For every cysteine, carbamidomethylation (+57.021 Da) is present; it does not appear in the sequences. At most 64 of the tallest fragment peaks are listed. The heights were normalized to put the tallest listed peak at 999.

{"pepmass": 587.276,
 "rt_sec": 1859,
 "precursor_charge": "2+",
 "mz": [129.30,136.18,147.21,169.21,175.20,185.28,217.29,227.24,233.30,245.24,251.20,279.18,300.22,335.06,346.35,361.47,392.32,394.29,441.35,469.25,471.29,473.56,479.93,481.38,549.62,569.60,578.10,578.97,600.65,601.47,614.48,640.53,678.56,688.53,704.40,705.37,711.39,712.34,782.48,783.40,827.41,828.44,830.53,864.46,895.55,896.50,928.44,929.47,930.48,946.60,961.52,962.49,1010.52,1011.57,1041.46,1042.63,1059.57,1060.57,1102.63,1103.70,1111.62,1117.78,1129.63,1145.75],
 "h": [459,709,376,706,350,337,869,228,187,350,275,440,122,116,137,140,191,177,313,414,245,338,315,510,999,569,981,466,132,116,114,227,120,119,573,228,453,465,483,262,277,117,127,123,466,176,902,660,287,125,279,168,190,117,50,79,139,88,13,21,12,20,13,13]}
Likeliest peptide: YDLAANSYEK
Match probability: 0.99
Other contenders: none
Calculated monoisotopic mass: 1172.5350 Da; Backbone bonds with an ion: 5 of 9; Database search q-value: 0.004; Observed mass: 1172.537 Da
Peak annotations:
578.10 precursor-18(2+)
782.48 y7
895.55 y8
711.39 y6
279.18 b2
147.21 y1
251.20 a2
783.40 y7 iso1
392.32 b3
1010.52 y9
896.50 y8 iso1
1011.57 y9 iso1

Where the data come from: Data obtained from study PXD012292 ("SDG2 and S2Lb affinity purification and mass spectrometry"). Species of origin: Arabidopsis thaliana. The sample: material: seedlings; time: 10 days old. Enzymatic digestion was performed using trypsin. The experiment used Orbitrap Fusion as its mass spectrometer. Expect fragment mass errors of up to 0.5 m/z.